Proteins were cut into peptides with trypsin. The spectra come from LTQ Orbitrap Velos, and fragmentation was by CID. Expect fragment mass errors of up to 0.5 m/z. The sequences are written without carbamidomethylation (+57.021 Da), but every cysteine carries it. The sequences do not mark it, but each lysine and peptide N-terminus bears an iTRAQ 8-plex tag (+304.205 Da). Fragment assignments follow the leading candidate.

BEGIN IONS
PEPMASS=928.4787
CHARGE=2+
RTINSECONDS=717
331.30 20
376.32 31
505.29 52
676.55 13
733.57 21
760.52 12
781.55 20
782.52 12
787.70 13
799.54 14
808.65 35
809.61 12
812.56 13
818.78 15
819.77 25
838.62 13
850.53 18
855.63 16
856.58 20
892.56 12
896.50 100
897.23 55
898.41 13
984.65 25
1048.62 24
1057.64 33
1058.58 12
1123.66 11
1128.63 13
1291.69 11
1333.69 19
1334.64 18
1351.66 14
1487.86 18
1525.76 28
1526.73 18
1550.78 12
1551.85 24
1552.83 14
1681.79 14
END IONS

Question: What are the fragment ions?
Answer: 331.30: y2 +RR, 799.54: y7, 1351.66: y13, 676.55: y13++, 376.32: b1 +A, 505.29: b2 +E, 760.52: b5 +PAS, 1057.64: b8 +PAE, 1128.63: b9 +A, 1525.76: b13, 1681.79: b14 +R, 1333.69: y13-H2O, 1058.58: b8 isotope, 1526.73: b13 isotope

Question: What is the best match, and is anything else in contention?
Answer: {"AEPASPAEAPQGDRR": 0.99}